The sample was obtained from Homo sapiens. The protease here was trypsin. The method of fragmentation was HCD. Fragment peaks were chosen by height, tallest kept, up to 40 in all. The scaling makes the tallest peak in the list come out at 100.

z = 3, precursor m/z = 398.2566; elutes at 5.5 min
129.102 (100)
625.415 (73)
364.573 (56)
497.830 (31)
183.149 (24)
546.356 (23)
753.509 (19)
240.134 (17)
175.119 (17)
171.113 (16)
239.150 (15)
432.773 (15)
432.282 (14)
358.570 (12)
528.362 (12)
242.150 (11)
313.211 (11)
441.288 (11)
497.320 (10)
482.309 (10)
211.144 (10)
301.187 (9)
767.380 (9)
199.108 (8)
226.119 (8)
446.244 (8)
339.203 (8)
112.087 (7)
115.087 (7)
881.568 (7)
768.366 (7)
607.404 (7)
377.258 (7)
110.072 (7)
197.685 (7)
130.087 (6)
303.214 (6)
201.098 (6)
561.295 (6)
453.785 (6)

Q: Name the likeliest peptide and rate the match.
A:
1. TPIQKPPRKK (99%)

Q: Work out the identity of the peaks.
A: {"R-NH3 immonium": 112.087, "y1-H2O": 129.102, "y1-NH3": 130.087, "a2": 171.113, "b2": 199.108, "y5^2": 313.211, "int PIQ": 339.203, "y9^3": 364.573, "y6^2": 377.258, "y7-NH3^2": 432.773, "y7^2": 441.288, "y8^2": 497.830, "y4": 528.362, "y9^2": 546.356, "y5": 625.415, "y6": 753.509, "y7": 881.568}